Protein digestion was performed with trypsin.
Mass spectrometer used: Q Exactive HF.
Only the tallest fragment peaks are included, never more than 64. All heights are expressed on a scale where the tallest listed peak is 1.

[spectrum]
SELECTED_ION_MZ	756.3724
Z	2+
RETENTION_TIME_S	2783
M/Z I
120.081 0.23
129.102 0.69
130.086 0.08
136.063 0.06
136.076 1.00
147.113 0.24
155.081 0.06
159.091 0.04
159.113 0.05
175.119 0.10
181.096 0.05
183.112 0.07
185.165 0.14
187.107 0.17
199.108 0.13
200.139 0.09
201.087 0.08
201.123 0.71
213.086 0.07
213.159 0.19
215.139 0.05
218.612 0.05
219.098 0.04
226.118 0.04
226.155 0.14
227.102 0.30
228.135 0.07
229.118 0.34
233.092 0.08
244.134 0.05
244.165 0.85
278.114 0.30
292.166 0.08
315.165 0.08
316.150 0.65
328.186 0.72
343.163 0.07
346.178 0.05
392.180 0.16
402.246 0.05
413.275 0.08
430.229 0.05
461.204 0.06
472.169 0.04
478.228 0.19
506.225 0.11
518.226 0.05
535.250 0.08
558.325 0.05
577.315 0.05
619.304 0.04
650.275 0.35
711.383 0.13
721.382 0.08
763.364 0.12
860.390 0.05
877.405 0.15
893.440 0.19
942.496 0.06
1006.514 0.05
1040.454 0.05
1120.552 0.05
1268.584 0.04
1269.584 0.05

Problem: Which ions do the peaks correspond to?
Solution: y1 +K 147.113 | y2 +P 244.165 | y4 +AD 430.229 | y5 +K 558.325 | y6 +Y 721.382 | y8 +GD 893.440 | y9 +I 1006.514 | y10 +N 1120.552 | b2 +DL 229.118 | b3 +Y 392.180 | b4 +N 506.225 | b5 +I 619.304 | b11 1268.584 | y1-H2O 129.102 | y1-NH3 130.086 | y2-H2O 226.155 | a2 201.123 | a4 478.228 | int KAD 315.165 | immonium Y 136.076 | b11 iso1 1269.584

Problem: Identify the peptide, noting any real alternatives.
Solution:
  DLYNIGDYKADPK	firm, 99%

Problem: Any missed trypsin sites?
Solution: 1 missed: after K9.

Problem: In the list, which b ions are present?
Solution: b2, b3, b4, b5 and b11.

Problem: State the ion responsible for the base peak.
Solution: m/z 136.076 is assigned as immonium Y, that is, the immonium ion of tyrosine.

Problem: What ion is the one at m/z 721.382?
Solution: m/z 721.382 = y6; the last 6 residues (YKADPK), charge 1+.